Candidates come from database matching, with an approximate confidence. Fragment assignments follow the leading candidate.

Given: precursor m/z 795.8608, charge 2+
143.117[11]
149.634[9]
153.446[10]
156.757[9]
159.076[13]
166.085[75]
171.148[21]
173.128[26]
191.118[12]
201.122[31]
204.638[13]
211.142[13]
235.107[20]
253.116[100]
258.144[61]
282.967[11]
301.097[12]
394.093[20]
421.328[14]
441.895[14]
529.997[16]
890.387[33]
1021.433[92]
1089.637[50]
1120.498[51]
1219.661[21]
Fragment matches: 159.076 [internal AS], 166.085 [y1], 235.107 [y2-H2O], 253.116 [y2], 890.387 [b8], 1021.433 [b9], 1120.498 [b10]
Call: FGVEQDVDMVFASF, probability 0.90
Mods: none
Mass error: -0.1 ppm
Intensity explained: 50%
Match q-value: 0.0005
From protein: Pyruvate kinase PKM (PKM, P14618)
Residues: 231-244
Species: Homo sapiens
Neutral mass: 1589.707 Da
Peptide ends: one end was not made by the enzyme

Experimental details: Sample from Homo sapiens. Experimental condition: strain: HCT116; material: cells; treatment: doxorubicin and biotin; dose: doxorubicin 1 µM; biotin 50 µM; time: 24 h; medium: McCoy's 5A with dialyzed FBS; extract: streptavidin enrichment of biotinylated proteins. Peptides were produced with trypsin as the protease. Mass spectrometer: Q Exactive. Multiply charged fragments may be listed at their singly charged m/z, since the data were charge-deconvoluted.